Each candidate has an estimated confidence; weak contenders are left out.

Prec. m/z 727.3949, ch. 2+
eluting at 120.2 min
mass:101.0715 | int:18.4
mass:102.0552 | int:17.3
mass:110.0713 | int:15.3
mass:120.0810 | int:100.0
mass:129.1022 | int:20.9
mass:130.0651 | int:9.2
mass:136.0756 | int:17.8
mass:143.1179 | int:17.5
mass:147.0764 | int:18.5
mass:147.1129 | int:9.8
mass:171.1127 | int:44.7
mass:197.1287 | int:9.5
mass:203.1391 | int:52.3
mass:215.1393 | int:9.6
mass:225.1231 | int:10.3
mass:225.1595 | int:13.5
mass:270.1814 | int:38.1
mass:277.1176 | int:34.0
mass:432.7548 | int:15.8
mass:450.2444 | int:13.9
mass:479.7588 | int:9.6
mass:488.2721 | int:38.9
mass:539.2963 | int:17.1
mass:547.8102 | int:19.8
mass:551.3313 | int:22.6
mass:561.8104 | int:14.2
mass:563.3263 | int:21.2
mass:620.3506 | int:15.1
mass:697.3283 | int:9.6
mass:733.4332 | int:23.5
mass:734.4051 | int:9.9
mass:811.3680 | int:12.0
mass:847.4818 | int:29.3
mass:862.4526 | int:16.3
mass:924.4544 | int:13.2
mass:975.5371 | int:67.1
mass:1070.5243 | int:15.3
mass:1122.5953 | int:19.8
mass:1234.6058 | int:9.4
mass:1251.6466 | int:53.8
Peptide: LGAAHLGLNQFELA
Estimated confidence: high, 99%
Matched intensity: 66% | Bond coverage: 9 of 13 | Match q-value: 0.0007 | Specificity: one end was not made by the enzyme | Residues the ladder does not order: L1-G2, A3-H5, L13-A14
Marked peaks: 101.0715 (imm Q); 102.0552 (imm E); 110.0713 (imm H); 120.0810 (imm F); 143.1179 (a2); 171.1127 (b2); 203.1391 (y2); 277.1176 (int(FE)); 450.2444 (b5); 479.7588 (b10-NH3^2+); 488.2721 (b10^2+); 561.8104 (b11^2+); 563.3263 (b6); 620.3506 (b7); 733.4332 (b8); 847.4818 (b9); 975.5371 (b10); 1122.5953 (b11); 1251.6466 (b12)

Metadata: Sampled organism(s): Arabidopsis thaliana. Recorded for this sample: material: seedlings; time: 8 days growth, 6 h biotin labelling; medium: liquid medium; extract: streptavidin-purified biotinylated proteins, on-bead trypsin digest. Digestion enzyme: trypsin. Analysis was carried out on Q Exactive Plus.